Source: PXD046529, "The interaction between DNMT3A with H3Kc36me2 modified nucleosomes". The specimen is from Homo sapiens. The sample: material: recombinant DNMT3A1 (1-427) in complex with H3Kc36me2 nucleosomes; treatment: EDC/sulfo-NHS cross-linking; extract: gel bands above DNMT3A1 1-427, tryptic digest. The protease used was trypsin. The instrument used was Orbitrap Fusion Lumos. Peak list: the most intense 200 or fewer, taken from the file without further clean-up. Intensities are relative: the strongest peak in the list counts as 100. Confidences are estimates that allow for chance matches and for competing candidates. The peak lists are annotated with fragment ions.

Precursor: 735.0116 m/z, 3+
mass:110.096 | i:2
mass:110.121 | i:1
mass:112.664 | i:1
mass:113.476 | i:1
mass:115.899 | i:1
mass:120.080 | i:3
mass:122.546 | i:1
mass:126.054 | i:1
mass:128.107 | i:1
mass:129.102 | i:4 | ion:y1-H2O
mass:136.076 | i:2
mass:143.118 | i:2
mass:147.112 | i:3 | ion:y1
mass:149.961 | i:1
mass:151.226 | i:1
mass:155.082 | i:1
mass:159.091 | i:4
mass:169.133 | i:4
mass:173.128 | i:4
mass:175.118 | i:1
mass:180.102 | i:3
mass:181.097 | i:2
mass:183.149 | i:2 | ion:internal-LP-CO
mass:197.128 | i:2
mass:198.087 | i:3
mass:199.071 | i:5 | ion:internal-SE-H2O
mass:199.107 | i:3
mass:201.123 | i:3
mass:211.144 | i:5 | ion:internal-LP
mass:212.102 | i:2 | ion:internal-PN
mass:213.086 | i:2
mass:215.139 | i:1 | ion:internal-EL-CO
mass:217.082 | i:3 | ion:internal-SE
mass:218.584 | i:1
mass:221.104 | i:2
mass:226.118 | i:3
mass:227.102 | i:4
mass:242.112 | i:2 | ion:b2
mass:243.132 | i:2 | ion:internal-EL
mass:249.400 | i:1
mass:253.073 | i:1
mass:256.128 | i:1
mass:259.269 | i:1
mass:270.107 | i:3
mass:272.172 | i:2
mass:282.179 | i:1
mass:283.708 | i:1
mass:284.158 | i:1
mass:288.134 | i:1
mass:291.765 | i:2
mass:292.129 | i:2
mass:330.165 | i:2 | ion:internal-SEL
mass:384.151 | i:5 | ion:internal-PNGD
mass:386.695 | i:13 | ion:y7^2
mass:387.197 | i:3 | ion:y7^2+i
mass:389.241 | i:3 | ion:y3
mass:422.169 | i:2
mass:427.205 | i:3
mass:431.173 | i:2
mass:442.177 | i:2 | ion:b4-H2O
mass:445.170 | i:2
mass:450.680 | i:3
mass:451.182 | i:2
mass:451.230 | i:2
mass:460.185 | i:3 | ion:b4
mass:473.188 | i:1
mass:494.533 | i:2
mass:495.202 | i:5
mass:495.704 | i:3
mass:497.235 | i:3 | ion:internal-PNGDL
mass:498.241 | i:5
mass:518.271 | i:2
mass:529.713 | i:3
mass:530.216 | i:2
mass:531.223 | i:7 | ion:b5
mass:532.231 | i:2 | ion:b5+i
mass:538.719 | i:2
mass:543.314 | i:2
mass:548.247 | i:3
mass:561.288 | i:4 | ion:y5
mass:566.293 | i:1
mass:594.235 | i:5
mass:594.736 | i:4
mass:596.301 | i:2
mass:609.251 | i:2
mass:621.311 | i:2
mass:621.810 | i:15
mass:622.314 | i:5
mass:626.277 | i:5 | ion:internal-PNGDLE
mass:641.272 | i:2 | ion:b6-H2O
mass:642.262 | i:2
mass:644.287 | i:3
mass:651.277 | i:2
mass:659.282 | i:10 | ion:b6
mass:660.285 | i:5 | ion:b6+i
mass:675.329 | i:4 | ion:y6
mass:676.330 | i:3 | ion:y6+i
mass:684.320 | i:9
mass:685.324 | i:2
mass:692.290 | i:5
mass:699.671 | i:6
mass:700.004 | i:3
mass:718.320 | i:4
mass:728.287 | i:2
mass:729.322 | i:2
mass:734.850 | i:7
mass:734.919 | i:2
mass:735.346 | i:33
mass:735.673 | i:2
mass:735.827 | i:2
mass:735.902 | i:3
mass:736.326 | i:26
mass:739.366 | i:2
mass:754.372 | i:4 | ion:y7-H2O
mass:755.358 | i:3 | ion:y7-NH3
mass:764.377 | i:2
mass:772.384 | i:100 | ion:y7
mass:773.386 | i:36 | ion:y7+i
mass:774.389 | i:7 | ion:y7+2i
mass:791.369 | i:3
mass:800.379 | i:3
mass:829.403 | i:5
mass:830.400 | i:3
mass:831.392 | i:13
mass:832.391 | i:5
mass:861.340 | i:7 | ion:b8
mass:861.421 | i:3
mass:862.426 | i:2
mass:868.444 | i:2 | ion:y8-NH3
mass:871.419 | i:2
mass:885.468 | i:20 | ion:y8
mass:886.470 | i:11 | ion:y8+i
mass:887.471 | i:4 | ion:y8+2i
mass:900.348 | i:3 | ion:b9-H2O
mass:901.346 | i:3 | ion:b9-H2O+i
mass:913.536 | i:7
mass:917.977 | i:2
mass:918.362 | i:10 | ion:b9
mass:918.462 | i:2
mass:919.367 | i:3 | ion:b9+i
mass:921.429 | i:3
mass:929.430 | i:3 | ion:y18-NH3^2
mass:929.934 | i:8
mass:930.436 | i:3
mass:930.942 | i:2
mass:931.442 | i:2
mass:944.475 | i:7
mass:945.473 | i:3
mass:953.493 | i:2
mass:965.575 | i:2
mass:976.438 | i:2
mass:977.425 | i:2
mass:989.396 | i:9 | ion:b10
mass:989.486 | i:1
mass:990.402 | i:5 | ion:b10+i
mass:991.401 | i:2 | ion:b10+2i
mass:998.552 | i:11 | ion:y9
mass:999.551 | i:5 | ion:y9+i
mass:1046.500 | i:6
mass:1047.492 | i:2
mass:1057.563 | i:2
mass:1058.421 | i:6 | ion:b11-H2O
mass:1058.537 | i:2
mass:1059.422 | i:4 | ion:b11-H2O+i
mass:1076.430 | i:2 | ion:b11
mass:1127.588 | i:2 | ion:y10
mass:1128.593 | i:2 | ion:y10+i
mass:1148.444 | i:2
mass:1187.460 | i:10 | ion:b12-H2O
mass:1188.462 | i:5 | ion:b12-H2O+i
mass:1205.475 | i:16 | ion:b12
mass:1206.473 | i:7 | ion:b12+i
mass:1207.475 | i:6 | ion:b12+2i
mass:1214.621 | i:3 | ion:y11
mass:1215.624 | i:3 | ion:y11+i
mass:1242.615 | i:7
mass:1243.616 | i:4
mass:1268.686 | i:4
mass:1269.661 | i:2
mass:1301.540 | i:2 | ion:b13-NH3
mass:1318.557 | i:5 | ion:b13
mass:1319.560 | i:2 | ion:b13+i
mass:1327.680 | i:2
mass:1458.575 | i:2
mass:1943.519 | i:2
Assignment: [Carbamidomethyl]-SPSMAQDSGASELLPNGDLEK
Certainty: 65%
Observed mass: 2202.013 Da